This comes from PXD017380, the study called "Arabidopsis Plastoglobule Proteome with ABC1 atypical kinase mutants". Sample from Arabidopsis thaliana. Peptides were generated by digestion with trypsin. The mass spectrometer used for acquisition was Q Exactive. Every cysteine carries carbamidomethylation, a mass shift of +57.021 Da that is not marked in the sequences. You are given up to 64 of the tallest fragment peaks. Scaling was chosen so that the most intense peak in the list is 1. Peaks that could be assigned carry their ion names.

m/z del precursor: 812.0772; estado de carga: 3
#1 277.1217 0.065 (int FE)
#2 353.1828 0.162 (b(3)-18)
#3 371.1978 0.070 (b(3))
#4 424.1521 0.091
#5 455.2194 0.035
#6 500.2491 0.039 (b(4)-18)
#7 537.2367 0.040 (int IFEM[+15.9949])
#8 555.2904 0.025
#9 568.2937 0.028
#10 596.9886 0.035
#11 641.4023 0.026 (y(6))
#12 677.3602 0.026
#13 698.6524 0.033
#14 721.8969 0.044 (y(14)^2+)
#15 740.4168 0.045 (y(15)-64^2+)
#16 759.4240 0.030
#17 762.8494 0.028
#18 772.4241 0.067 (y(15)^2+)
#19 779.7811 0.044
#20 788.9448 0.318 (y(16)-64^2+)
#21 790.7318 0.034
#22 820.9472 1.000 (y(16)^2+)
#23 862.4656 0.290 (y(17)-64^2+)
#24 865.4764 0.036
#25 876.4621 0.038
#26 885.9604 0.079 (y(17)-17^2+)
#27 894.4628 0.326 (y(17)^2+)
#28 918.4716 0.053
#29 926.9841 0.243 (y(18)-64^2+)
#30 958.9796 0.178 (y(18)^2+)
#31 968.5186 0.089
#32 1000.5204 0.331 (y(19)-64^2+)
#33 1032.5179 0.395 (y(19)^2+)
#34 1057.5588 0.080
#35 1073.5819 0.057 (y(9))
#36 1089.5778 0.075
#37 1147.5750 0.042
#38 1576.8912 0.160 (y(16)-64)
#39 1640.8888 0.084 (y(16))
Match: EQIFEM[+15.9949]PTGGAAIM[+15.9949]REGPNLLK (0.90)
Precursor error: +2.7 ppm
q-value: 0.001
Observed mass: 2433.210 Da
Order not fixed by the main ion series: E1-I3, G9-I13, M14-E16, G17-K22